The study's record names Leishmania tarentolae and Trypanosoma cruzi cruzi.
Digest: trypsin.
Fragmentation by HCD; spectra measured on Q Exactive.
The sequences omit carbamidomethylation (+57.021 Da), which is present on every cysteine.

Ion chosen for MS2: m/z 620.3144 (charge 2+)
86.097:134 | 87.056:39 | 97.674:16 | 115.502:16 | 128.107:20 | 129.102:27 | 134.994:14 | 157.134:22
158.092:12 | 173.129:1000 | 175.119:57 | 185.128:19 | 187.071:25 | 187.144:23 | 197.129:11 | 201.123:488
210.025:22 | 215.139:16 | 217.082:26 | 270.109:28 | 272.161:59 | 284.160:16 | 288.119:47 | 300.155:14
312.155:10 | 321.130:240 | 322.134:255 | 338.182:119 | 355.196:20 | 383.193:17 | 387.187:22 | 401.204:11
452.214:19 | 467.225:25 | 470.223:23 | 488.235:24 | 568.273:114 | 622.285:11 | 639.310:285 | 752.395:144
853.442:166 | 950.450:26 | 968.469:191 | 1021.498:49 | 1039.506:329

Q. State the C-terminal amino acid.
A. R, arginine.

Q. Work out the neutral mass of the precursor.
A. From (m/z − 1.00728) × 2 we get 1238.614 Da.

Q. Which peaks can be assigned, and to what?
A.
| m/z | ion |
|---|---|
| 175.119 | y1 +R |
| 338.182 | y2 +Y |
| 467.225 | y3 +E |
| 568.273 | y4 +T |
| 639.310 | y5 +A |
| 752.395 | y6 +L |
| 853.442 | y7 +T |
| 968.469 | y8 +D |
| 1039.506 | y9 +A |
| 201.123 | b2 +SL |
| 272.161 | b3 +A |
| 387.187 | b4 +D |
| 488.235 | b5 +T |
| 158.092 | y1-NH3 |
| 622.285 | y5-NH3 |
| 950.450 | y8-H2O |
| 1021.498 | y9-H2O |
| 470.223 | b5-H2O |
| 173.129 | a2 |
| 157.134 | int LA-CO |
| 185.128 | int LA |
| 187.071 | int AD |
| 187.144 | int TL-CO |
| 197.129 | int TL-H2O |
| 215.139 | int TL |
| 217.082 | int DT |
| 270.109 | int ADT-H2O |
| 288.119 | int ADT |
| 300.155 | int LAD |
| 401.204 | int LADT |
| 86.097 | L/I immonium |

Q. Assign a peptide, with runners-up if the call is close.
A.
1) SLADTLATEYR 99%